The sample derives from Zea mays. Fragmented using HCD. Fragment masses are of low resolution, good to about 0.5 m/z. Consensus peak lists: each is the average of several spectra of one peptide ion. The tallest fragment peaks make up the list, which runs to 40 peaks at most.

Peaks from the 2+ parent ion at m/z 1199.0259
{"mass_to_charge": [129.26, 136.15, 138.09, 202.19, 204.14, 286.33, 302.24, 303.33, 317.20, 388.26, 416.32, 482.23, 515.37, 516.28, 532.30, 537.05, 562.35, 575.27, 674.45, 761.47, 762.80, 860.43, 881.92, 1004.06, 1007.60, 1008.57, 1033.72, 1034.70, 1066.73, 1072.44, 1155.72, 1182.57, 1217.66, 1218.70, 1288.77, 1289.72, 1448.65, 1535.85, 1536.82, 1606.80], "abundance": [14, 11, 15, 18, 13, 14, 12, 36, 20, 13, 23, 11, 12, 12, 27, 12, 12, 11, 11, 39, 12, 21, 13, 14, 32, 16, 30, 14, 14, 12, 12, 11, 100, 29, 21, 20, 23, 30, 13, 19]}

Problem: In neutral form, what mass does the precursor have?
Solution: That works out to 2396.037 Da: (m/z − 1.00728) × 2.

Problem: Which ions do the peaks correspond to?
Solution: 303.33 is y2; 532.30 is y4; 761.47 is y6; 860.43 is y7; 1007.60 is y8; 1217.66 is y10; 1288.77 is y11; 1448.65 is y12; 1535.85 is y13; 1606.80 is y14; 202.19 is b2; 317.20 is b3; 416.32 is b4; 515.37 is b5; 286.33 is y2-NH3; 388.26 is a4; 1008.57 is y8 isotope; 1218.70 is y10 isotope; 1289.72 is y11 isotope; 1536.82 is y13 isotope

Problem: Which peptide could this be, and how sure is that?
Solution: NSDVVEM[+15.9949]ASC[+57.0215]APLFVNDNDQR [high]

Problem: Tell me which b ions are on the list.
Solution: b2, b3, b4 and b5.

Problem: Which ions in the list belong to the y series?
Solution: y2, y4, y6, y7, y8, y10, y11, y12, y13 and y14.